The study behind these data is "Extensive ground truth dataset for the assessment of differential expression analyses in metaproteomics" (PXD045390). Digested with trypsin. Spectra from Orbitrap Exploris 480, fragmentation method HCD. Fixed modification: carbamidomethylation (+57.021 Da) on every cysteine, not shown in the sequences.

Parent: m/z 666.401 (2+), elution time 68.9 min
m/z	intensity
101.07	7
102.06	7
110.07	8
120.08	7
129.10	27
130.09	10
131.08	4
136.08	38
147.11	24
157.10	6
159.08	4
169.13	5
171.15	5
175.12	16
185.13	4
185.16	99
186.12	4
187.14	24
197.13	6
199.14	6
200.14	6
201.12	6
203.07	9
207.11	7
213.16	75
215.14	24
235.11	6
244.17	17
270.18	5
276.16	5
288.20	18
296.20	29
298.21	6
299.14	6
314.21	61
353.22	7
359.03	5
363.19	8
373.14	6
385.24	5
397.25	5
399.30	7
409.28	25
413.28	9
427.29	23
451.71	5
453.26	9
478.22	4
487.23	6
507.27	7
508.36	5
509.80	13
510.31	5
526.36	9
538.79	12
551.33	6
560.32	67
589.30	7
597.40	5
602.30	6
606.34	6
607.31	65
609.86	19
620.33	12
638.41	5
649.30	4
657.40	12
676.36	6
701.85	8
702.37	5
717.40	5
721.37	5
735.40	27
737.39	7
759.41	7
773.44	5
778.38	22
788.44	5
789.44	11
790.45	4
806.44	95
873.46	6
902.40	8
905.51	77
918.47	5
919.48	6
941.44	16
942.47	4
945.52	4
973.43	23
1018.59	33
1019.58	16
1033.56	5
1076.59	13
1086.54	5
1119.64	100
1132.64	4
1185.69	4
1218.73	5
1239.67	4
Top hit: IVTLVAKPFSEK
Confidence in the match: near certain, 99%
Modifications: none
Calculated monoisotopic mass: 1330.7860 Da
Cleavages seen: 10 of 11
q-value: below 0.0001
Observed mass: 1330.787 Da
What each peak is: 147.11 y1, 276.16 y2, 363.19 y3, 607.31 y5, 735.40 y6, 806.44 y7, 905.51 y8, 453.26 y8++, 1018.59 y9, 509.80 y9++, 1119.64 y10, 560.32 y10++, 609.86 y11++, 213.16 b2, 314.21 b3, 427.29 b4, 526.36 b5, 597.40 b6, 1185.69 b11, 129.10 y1-H2O, 130.09 y1-NH3, 589.30 y5-H2O, 788.44 y7-H2O, 296.20 b3-H2O, 409.28 b4-H2O, 185.16 a2, 399.30 a4, 187.14 internal TL-CO, 197.13 internal TL-H2O, 201.12 internal VT, 207.11 internal FS-CO, 215.14 internal TL, 235.11 internal FS, 385.24 internal TLVA, 413.28 internal VTLV, 102.06 imm(E), 120.08 imm(F)